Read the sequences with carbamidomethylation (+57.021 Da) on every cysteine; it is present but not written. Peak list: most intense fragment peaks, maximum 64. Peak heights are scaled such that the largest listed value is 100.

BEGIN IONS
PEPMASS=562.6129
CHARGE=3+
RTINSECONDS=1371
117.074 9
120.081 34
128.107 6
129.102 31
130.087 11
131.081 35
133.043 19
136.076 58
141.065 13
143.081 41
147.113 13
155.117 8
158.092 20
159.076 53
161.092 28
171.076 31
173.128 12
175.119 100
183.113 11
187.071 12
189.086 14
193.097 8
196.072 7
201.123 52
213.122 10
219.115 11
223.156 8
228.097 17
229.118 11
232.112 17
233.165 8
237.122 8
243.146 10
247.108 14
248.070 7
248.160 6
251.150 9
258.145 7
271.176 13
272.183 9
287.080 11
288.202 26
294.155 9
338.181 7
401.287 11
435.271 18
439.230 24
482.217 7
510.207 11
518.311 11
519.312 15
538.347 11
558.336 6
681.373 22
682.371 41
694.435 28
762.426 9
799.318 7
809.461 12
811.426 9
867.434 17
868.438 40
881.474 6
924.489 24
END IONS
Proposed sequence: SAVTGSCVN(+0.98)DGVHIIR, 99%
Elemental formula: C69H116N22O25S
Theoretical neutral mass: 1684.8203 Da
Precursor error: -2.0 ppm
Explained intensity: 32%
Observed mass: 1684.817 Da
Stretches of unproven order: S1-A2, T4-V8, G11-V12
Annotation:
175.12 → y1
288.20 → y2
401.29 → y3
538.35 → y4
694.44 → y6
809.46 → y7
924.49 → y8
159.08 → b2
258.15 → b3
158.09 → y1-17
271.18 → y2-17
141.07 → b2-18
131.08 → a2
294.16 → GVH internal
133.04 → imm(C(cam))

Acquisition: The sample analysed here came from Homo sapiens. Conditions of this sample: material: urinary exosomes. The protein sample was treated with trypsin for digestion. The fragmentation method was HCD.